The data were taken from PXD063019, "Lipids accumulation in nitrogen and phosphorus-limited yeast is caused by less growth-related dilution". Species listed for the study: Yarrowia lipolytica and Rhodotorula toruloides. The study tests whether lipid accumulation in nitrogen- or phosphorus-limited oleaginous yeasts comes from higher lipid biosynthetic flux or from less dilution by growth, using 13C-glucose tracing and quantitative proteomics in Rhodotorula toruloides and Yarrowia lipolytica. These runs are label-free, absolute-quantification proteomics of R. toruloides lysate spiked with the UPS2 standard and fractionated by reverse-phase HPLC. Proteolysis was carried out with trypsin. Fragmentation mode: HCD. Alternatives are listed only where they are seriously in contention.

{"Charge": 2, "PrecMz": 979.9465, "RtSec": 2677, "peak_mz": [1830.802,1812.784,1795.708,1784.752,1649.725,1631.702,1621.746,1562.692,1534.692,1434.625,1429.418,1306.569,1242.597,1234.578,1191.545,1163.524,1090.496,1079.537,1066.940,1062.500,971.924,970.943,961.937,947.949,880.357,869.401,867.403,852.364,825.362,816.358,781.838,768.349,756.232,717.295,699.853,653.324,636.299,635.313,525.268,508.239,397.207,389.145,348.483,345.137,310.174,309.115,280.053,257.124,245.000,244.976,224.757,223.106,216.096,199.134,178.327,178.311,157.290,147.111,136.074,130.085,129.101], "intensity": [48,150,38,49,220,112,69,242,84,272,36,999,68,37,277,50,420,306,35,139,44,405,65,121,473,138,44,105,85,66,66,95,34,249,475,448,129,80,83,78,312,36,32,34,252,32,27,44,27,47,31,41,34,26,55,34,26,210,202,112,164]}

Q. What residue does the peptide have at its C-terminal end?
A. Lysine (K)

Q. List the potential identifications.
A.
* [Gln->pyro-Glu]-QNYGDRYPLTDQQSYK | confident

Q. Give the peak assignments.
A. 129.101 (y1-H2O) | 130.085 (y1-NH3) | 136.074 (imm Y) | 147.111 (y1) | 216.096 (int. QS) | 257.124 (int. QQ) | 310.174 (y2) | 389.145 (b3) | 397.207 (y3) | 508.239 (y4-NH3) | 525.268 (y4) | 635.313 (y5-H2O) | 636.299 (y5-NH3) | 653.324 (y5) | 699.853 (y11^2) | 717.295 (b6) | 768.349 (y6) | 781.838 (b13^2) | 816.358 (b14-H2O^2) | 825.362 (b14^2) | 852.364 (y7-NH3) | 867.403 (y14^2) | 869.401 (y7) | 880.357 (b7) | 970.943 (parent-H2O^2) | 1062.500 (y9-NH3) | 1079.537 (y9) | 1090.496 (b9) | 1191.545 (b10) | 1242.597 (y10) | 1306.569 (b11) | 1434.625 (b12) | 1534.692 (a13) | 1562.692 (b13) | 1631.702 (b14-H2O) | 1649.725 (b14) | 1812.784 (b15)

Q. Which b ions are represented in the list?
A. b3, b6, b7, b9, b10, b11, b12, b13, b14 and b15.

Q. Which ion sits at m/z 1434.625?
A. What appears at m/z 1434.625 is b12, namely the first 12 residues (QNYGDRYPLTDQ), charge 1+.

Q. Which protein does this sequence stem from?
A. BY PROTMAP: gi|472584053|gb|EMS21669.1| histidine acid phosphatase [Rhodosporidium toruloides NP11] gi|647400304|emb|CDR45659.1| RHTO0S11e03070g1_1 [Rhodosporidium toruloides] (FGENESH: predicted gene_3.111, A0A0K3C7X7, Rhodotorula toruloides), residues 452 to 467 (shared; other genes: 2).

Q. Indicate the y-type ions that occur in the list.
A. y1, y2, y3, y4, y5, y6, y7, y9, y10, y11 and y14.